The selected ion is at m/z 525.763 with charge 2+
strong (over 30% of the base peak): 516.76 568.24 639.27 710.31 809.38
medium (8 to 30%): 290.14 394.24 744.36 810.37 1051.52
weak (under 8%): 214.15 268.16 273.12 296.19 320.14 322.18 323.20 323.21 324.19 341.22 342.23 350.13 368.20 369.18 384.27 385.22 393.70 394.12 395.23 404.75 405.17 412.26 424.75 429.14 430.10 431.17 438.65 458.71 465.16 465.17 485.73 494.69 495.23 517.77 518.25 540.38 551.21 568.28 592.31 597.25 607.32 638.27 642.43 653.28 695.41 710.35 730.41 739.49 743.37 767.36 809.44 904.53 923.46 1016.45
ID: QIVAAYDDR (very strong, 99%)
Modified residues: none
Chemical formula: C45H71N13O16
Share of listed intensity explained: 75%
Bond coverage: 6 of 8
Protein's organism: Caulobacter vibrioides
Precursor neutral mass: 1049.511 Da
Order not fixed by the main ion series: Q1-I2, D8-R9
Assigned peaks: a2 (214.15) | y2-NH3 (273.12) | y2 (290.14) | y5^2 (320.14) | b3-H2O (323.21) | b3-NH3 (324.19) | b3 (341.22) | int(AYD) (350.13) | int(YDD) (394.12) | b4-H2O (394.24) | b4-NH3 (395.23) | y3 (405.17) | b4 (412.26) | int(AYDD) (465.16) | prec-H2O^2 (516.76) | y4-NH3 (551.21) | y4 (568.24) | y5 (639.27) | y6 (710.31) | b7-H2O (743.37) | b7-NH3 (744.36) | y7 (809.38)

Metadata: Sample source (organism): Caulobacter vibrioides NA1000. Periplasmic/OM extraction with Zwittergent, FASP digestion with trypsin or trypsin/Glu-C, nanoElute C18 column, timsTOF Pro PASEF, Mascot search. The sample: strain: NA1000; medium: PYE. enzyme=trypsin. The instrument in this experiment was timsTOF Pro.